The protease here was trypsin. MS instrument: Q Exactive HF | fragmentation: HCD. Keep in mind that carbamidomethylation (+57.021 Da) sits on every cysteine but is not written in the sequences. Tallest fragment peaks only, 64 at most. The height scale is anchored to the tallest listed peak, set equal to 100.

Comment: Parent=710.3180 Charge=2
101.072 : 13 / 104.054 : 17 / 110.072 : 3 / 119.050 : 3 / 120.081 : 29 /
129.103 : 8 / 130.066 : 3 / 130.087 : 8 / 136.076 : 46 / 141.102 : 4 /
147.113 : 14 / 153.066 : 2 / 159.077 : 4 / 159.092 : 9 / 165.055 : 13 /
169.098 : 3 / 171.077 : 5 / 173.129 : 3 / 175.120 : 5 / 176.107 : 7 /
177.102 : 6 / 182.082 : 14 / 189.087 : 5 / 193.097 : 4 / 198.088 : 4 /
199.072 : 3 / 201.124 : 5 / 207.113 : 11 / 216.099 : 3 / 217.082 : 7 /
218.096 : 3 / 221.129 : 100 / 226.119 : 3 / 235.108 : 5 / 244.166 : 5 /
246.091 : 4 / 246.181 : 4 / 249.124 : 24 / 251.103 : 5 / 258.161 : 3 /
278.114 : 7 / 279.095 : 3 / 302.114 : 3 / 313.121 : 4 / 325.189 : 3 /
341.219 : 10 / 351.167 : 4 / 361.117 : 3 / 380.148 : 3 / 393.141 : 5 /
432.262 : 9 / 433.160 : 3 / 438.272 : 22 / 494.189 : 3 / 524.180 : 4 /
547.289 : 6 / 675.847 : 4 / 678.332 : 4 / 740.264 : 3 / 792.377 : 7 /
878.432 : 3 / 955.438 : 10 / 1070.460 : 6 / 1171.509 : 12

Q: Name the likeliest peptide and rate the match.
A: TFTDYNMDWVK, probability 99%

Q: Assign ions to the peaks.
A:
- 104.054: immonium M
- 120.081: immonium F
- 129.103: y1-H2O
- 130.087: y1-NH3
- 136.076: immonium Y
- 147.113: y1
- 159.092: immonium W
- 189.087: int TD-CO
- 199.072: int TD-H2O
- 217.082: int TD
- 218.096: int NM-CO
- 221.129: a2
- 246.091: int NM
- 246.181: y2
- 249.124: b2
- 278.114: int YN
- 302.114: int DW
- 361.117: int NMD
- 380.148: int TDY
- 393.141: int DYN
- 432.262: y3
- 494.189: int TDYN
- 524.180: int DYNM
- 547.289: y4
- 678.332: y5
- 792.377: y6
- 955.438: y7
- 1070.460: y8
- 1171.509: y9

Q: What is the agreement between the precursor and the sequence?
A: The mass error is +2.7 ppm, as the calculated m/z is 710.3161.

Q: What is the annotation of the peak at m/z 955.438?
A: m/z 955.438 is labelled y7, which refers to the last 7 residues (YNMDWVK), charge 1+.

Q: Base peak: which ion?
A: m/z: 221.129 | Ion: a2 | Description: the first 2 residues (TF), charge 1+, minus CO

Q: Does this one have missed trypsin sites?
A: Missed cleavages: none.